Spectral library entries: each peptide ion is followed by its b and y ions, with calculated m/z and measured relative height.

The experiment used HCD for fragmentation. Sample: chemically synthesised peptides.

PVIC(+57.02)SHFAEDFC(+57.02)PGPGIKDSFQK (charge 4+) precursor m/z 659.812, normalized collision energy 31
[147.113, 486] (y1+)|[197.128, 981] (b2+)|[275.171, 115] (y2+)|[310.213, 134] (b3+)|[347.671, 405] (b6++)|[421.205, 225] (b7++)|
[422.240, 82] (y3+)|[456.723, 160] (b8++)|[509.272, 280] (y4+)|[510.280, 501] (y9++)|[521.245, 112] (b9++)|[538.790, 104] (y10++)|
[578.758, 613] (b10++)|[587.317, 999] (y11++)|[624.299, 179] (y5+)|[648.305, 106] (y17+++)|[652.292, 243] (b11++)|[667.332, 205] (y12++)|
[694.334, 313] (b6+)|[732.308, 90] (b12++)|[752.394, 272] (y6+)|[776.346, 298] (y20+++)|[798.380, 197] (y14++)|[814.040, 741] (y21+++)|
[841.403, 133] (b7+)|[847.063, 202] (y22+++)|[862.901, 229] (y15++)|[898.420, 318] (y16++)|[971.954, 155] (y17++)|[1019.552, 307] (y9+)|
[1076.573, 141] (y10+)|[1156.509, 88] (b10+)|[1173.626, 427] (y11+)|[1303.578, 113] (b11+)

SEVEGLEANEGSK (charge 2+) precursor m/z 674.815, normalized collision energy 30
[147.113, 126] (y1+)|[217.082, 999] (b2+)|[234.145, 41] (y2+)|[291.166, 116] (y3+)|[316.150, 294] (b3+)|[420.209, 65] (y4+)|
[445.193, 82] (b4+)|[502.214, 51] (b5+)|[517.243, 38] (y10++)|[534.252, 134] (y5+)|[566.778, 57] (y11++)|[605.289, 249] (y6+)|
[615.298, 32] (b6+)|[734.332, 485] (y7+)|[847.416, 175] (y8+)|[904.437, 840] (y9+)|[1033.480, 513] (y10+)|[1132.548, 192] (y11+)

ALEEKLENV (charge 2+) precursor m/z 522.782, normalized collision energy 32
[118.086, 255] (y1+)|[185.128, 859] (b2+)|[232.129, 228] (y2+)|[314.171, 102] (b3+)|[361.172, 25] (y3+)|[443.214, 111] (b4+)|
[464.243, 86] (b8++)|[474.256, 49] (y4+)|[487.264, 49] (y8++)|[571.309, 57] (b5+)|[602.351, 290] (y5+)|[684.393, 149] (b6+)|
[731.393, 444] (y6+)|[813.435, 199] (b7+)|[860.436, 999] (y7+)|[927.478, 120] (b8+)|[973.520, 31] (y8+)

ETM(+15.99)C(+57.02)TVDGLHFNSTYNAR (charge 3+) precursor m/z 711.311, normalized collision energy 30
[175.119, 185] (y1+)|[231.098, 47] (b2+)|[360.199, 52] (y3+)|[523.262, 168] (y4+)|[555.260, 549] (y9++)|[611.802, 213] (y10++)|
[624.310, 81] (y5+)|[640.313, 670] (y11++)|[697.826, 859] (y12++)|[747.360, 901] (y13++)|[797.884, 999] (y14++)|[825.385, 429] (y7+)|
[877.899, 887] (y15++)|[951.417, 71] (y16++)|[972.453, 626] (y8+)|[1109.512, 271] (y9+)

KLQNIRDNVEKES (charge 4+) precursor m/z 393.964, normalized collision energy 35
[106.050, 259] (y1+)|[185.626, 52] (b3++)|[235.092, 20] (y2+)|[242.186, 216] (b2+)|[296.153, 59] (y5++)|[363.187, 350] (y3+)|
[370.245, 105] (b3+)|[377.240, 32] (b6++)|[434.754, 388] (b7++)|[488.738, 80] (y8++)|[491.775, 999] (b8++)|[492.230, 171] (y4+)|
[545.280, 25] (y9++)

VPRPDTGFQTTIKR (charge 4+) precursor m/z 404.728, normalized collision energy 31
[175.119, 390] (y1+)|[177.118, 8] (b3++)|[197.128, 44] (b2+)|[208.653, 20] (y3++)|[259.176, 93] (y4++)|[303.214, 200] (y2+)|
[309.700, 135] (y5++)|[353.230, 9] (b3+)|[362.193, 18] (b7++)|[373.730, 77] (y6++)|[416.298, 301] (y3+)|[421.895, 13] (y11+++)|
[447.264, 96] (y7++)|[473.928, 43] (y12+++)|[475.775, 69] (y8++)|[506.279, 660] (y13+++)|[517.346, 628] (y4+)|[526.298, 68] (y9++)|
[565.309, 35] (b5+)|[583.812, 16] (y10++)|[618.393, 999] (y5+)|[632.338, 49] (y11++)|[710.389, 20] (y12++)|[723.378, 38] (b7+)|
[746.452, 350] (y6+)|[870.447, 11] (b8+)|[893.520, 18] (y7+)|[950.542, 17] (y8+)|[1051.589, 7] (y9+)

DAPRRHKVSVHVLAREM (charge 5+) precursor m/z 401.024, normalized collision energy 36
[150.058, 122] (y1+)|[187.071, 78] (b2+)|[245.133, 5] (b6+++)|[279.101, 24] (y2+)|[287.832, 25] (b7+++)|[298.667, 55] (b5++)|
[310.165, 43] (y5++)|[320.854, 131] (b8+++)|[359.699, 23] (y6++)|[367.196, 44] (b6++)|[382.888, 15] (b10+++)|[423.576, 46] (y11+++)|
[428.229, 258] (y7++)|[428.574, 810] (b11+++)|[431.244, 174] (b7++)|[435.202, 130] (y3+)|[461.597, 64] (b12+++)|[469.263, 17] (y12+++)|
[477.763, 20] (y8++)|[499.292, 16] (b13+++)|[506.239, 999] (y4+)|[521.279, 89] (y9++)|[524.294, 42] (b9++)|[573.330, 12] (y14+++)|
[573.828, 75] (b10++)|[596.326, 24] (b5+)|[619.323, 819] (y5+)|[634.861, 10] (y11++)|[642.358, 194] (b11++)|[691.892, 6] (b12++)|
[718.392, 204] (y6+)|[855.451, 36] (y7+)

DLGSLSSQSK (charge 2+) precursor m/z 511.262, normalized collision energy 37
[147.113, 116] (y1+)|[229.118, 744] (b2+)|[234.145, 380] (y2+)|[286.140, 248] (b3+)|[362.203, 165] (y3+)|[373.172, 77] (b4+)|
[449.235, 436] (y4+)|[536.267, 999] (y5+)|[649.352, 263] (y6+)|[736.384, 232] (y7+)|[793.405, 926] (y8+)

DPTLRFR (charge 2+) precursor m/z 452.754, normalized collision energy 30
[175.119, 20] (y1+)|[213.087, 5] (b2+)|[296.190, 4] (y4++)|[314.135, 3] (b3+)|[322.187, 10] (y2+)|[346.714, 14] (y5++)|
[395.240, 999] (y6++)|[427.219, 3] (b4+)|[478.288, 3] (y3+)|[583.320, 4] (b5+)|[591.373, 3] (y4+)|[692.420, 7] (y5+)|
[730.388, 3] (b6+)

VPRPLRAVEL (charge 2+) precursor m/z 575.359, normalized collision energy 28
[132.102, 393] (y1+)|[197.128, 210] (b2+)|[261.145, 151] (y2+)|[353.230, 296] (b3+)|[360.237, 202] (b6++)|[395.756, 192] (b7++)|
[477.298, 296] (y8++)|[509.811, 835] (b9++)|[525.825, 178] (y9++)|[797.488, 999] (y7+)

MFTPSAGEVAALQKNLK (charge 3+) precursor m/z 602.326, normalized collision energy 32
[147.113, 108] (y1+)|[260.197, 61] (y2+)|[279.116, 607] (b2+)|[315.700, 9] (y5++)|[372.242, 44] (y6++)|[374.240, 141] (y3+)|
[380.164, 293] (b3+)|[407.761, 50] (y7++)|[443.279, 66] (y8++)|[492.814, 49] (y9++)|[502.335, 142] (y4+)|[557.335, 21] (y10++)|
[585.846, 115] (y11++)|[621.364, 159] (y12++)|[630.393, 153] (y5+)|[664.880, 278] (y13++)|[713.407, 999] (y14++)|[743.477, 164] (y6+)|
[763.930, 376] (y15++)|[814.515, 210] (y7+)|[821.350, 8] (b8+)|[837.465, 36] (y16++)|[885.552, 288] (y8+)|[984.620, 124] (y9+)|
[1113.663, 31] (y10+)|[1170.684, 110] (y11+)|[1241.721, 51] (y12+)|[1328.753, 52] (y13+)|[1425.806, 13] (y14+)